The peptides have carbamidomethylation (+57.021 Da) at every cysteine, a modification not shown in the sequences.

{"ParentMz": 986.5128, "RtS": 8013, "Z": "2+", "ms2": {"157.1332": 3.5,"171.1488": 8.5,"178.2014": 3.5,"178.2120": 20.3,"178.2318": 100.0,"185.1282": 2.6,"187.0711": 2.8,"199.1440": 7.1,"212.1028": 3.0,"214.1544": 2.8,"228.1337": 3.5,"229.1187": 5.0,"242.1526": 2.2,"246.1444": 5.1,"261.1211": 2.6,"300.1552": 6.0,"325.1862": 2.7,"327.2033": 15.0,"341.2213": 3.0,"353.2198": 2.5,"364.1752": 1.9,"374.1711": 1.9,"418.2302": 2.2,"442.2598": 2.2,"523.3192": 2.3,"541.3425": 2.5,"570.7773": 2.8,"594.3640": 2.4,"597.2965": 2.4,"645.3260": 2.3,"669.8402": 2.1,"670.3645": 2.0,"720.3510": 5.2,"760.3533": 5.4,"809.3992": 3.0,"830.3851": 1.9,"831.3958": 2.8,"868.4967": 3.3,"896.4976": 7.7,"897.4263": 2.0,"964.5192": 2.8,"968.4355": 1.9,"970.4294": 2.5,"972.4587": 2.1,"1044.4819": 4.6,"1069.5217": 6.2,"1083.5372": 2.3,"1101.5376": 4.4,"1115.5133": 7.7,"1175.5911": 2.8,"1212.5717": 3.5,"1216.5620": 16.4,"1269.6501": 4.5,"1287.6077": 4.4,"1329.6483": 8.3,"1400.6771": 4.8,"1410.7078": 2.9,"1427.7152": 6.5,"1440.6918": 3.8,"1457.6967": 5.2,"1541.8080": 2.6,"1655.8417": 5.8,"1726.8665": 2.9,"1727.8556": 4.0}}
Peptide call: VVQLTAFHPFESALDALN (90%)
Modified residues: none
Molecular formula: C91H138N22O27
Error: +0.4 ppm
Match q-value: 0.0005
Neutral mass: 1971.011 Da
Ion assignments: 171.1488 is a_2+, 199.1440 is b_2+, 228.1337 is y_2-H2O+, 229.1187 is y_2-NH3+, 246.1444 is y_2+, 300.1552 is y_3-NH3+, 327.2033 is b_3+, 374.1711 is int(PFE), 523.3192 is b_5-H2O+, 541.3425 is b_5+, 594.3640 is b_6-H2O+, 645.3260 is int(PFESAL), 669.8402 is b_12-H2O++, 868.4967 is a_8+, 896.4976 is b_8+, 1269.6501 is b_11+, 1410.7078 is b_13-NH3+, 1427.7152 is b_13+, 1655.8417 is b_15+, 1726.8665 is b_16+, 1727.8556 is b_16+ M+1

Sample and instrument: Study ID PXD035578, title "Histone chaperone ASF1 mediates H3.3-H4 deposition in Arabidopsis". Organism(s): Arabidopsis thaliana. Sample details: strain: Col-0; method: IP-MS, 140 min gradient, Orbitrap. Proteins were digested with trypsin. The fragments were produced by HCD.